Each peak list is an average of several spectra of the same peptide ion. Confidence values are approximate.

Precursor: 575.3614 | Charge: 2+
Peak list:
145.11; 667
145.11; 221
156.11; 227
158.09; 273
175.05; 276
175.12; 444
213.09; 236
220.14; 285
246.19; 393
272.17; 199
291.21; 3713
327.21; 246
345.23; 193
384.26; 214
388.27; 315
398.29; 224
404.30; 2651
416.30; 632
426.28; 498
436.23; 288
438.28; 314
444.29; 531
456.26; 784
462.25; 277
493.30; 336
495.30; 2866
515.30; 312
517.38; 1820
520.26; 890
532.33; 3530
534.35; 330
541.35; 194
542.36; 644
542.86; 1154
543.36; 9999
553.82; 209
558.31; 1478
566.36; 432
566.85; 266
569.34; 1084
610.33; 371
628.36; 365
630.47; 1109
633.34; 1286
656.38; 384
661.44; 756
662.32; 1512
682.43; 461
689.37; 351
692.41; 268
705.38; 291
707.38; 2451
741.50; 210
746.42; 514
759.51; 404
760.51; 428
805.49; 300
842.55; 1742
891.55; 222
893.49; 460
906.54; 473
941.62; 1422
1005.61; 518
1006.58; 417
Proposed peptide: [iTRAQ4plex]-VM[Oxidation]ELLLK[iTRAQ4plex] (confidence 0.99)
Modified residues: an iTRAQ 4-plex tag on the N-terminus, oxidation on M2 and an iTRAQ 4-plex tag on K7
Elemental formula: C47[13C]6H96N10[15N]2O13S
Bond coverage: 6 of 6
Residues the ladder does not order: none
Interpreted peaks: 543.36 is prec-CH4SO^2, 291.21 is y1, 404.30 is y2, 517.38 is y3, 842.55 is y6-CH4SO, 633.34 is b4, 630.47 is y4, 569.34 is b4-CH4SO, 520.26 is b3, 456.26 is b3-CH4SO, 145.11 is intact tag, 746.42 is b5, 906.54 is y6, 682.43 is b5-CH4SO, 566.36 is prec-H2O^2, 759.51 is y5, 566.85 is prec-NH3^2, 327.21 is b2-CH4SO, 741.50 is y5-H2O

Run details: This one is from Plasmodium falciparum. Peptide fragmentation: HCD.